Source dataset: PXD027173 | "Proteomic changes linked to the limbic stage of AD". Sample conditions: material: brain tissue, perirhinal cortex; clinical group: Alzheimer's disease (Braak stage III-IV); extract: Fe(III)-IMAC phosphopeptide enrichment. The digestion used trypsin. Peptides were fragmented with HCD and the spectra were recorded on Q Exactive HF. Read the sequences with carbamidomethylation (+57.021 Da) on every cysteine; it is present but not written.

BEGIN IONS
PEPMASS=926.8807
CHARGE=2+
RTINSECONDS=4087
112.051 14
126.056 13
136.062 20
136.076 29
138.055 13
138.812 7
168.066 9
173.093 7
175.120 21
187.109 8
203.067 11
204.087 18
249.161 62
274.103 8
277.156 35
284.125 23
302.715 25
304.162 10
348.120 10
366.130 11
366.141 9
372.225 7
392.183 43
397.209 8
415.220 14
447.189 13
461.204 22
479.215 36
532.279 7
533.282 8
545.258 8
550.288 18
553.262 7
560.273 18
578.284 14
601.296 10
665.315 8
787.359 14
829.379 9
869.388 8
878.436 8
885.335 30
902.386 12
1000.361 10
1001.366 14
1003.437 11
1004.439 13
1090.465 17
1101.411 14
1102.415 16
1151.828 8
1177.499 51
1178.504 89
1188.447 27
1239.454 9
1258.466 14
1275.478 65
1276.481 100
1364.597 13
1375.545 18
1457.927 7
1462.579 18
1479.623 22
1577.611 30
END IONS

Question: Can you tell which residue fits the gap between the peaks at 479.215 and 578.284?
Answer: The spacing comes out at 99.069. That corresponds to valine (V), residue mass 99.068.

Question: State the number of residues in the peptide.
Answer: A total of 16 residues.

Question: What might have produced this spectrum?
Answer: LYDSVSSTDGEDS[Phospho]LER
Certainty: near certain
Runners-up: n/a

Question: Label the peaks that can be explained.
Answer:
* 136.076 = immonium Y
* 175.120 = y1
* 187.109 = int. SV
* 203.067 = int. DS
* 249.161 = a2
* 274.103 = int. TDG
* 277.156 = b2
* 304.162 = y2
* 348.120 = int. YDS-H2O
* 366.130 = int. YDS
* 392.183 = b3
* 461.204 = b4-H2O
* 479.215 = b4
* 550.288 = a5
* 560.273 = b5-H2O
* 578.284 = b5
* 601.296 = y5-H3PO4
* 665.315 = b6
* 787.359 = y7-H3PO4
* 885.335 = y7
* 902.386 = y8-H3PO4
* 1000.361 = y8
* 1003.437 = y9-H3PO4
* 1004.439 = y9-H3PO4 13C
* 1090.465 = y10-H3PO4
* 1101.411 = y9
* 1102.415 = y9 13C
* 1177.499 = y11-H3PO4
* 1188.447 = y10
* 1275.478 = y11
* 1276.481 = y11 13C

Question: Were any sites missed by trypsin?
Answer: There are none.

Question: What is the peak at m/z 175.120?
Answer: m/z: 175.120 | Ion: y1 | Description: the last residue (R), charge 1+

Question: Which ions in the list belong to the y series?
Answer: y1, y2, y7, y8, y9, y10 and y11.